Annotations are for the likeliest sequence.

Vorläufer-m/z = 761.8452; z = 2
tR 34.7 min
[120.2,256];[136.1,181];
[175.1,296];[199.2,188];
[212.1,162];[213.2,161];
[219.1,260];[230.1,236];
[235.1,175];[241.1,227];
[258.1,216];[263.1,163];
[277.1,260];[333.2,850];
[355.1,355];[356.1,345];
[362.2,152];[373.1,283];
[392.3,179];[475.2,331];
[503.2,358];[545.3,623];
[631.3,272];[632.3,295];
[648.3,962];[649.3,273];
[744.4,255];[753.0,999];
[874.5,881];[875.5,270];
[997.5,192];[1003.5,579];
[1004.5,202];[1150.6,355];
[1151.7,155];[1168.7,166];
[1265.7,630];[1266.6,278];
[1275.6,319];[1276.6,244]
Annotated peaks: {"y1 +R": 175.1, "y3 +GT": 333.2, "y5 +PD": 545.3, "y6 +C": 648.3, "y8 +LL": 874.5, "y9 +E": 1003.5, "y10 +F": 1150.6, "y11 +D": 1265.7, "b2 +QE": 258.1, "b3 +D": 373.1, "b5 +FE": 649.3, "b7 +LL": 875.5, "b2-NH3": 241.1, "b3-H2O": 355.1, "b4-NH3": 503.2, "b5-NH3": 632.3, "a2": 230.1, "b5-H2O or y6-NH3": 631.3, "b6-H2O or y7-NH3": 744.4, "prec-H2O²⁺": 753.0, "imm. F": 120.2, "y9 iso1": 1004.5, "y10 iso1": 1151.7, "y11 iso1": 1266.6}
Best match: QEDFELLCPDGTR
Assignment confidence: secure, 99%
Also possible: nothing close
Modifications: none
Chemical formula: C64H99N17O24S
Precursor error: -0.7 ppm
Intensity explained: 74%
Backbone bonds with an ion: 8 of 12
Observed mass: 1521.676 Da

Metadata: Species of origin: Mus musculus. Sample details: strain: C57BL/6J; material: sciatic nerve myelin fraction (pooled nerves); extract: myelin isolated by sucrose gradient ultracentrifugation. Digestion enzyme: trypsin. Tandem mass spectra were obtained on Orbitrap Fusion Lumos by means of HCD fragmentation. Fragment tolerance: 0.5 m/z.